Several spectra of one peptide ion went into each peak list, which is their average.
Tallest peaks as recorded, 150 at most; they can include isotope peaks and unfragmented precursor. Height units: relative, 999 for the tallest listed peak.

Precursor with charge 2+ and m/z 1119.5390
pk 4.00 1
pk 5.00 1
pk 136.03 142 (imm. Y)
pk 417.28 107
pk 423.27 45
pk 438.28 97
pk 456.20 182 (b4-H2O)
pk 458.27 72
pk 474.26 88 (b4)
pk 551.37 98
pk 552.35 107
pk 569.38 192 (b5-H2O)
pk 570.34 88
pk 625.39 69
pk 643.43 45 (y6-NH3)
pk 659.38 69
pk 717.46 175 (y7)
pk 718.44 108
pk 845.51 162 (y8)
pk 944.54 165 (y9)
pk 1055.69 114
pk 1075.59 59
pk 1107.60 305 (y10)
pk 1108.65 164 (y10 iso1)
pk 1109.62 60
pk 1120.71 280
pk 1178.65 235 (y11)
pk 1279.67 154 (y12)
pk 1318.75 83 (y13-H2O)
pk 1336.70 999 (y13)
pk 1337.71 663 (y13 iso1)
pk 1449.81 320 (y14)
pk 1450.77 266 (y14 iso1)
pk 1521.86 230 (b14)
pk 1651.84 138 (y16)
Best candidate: ENETLMAIGTAYVQGEDVAAR (0.99)
Molecular formula: C94H152N26O35S
Calculated mass: 2237.0634 Da
Backbone bonds with an ion: 10 of 20
Residues whose order the peaks leave open: E1-T4, M6-A7, G15-R21

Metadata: The specimen is from Zea mays. How were the ions fragmented? By HCD. MS2 resolution: low (0.5 m/z tolerance).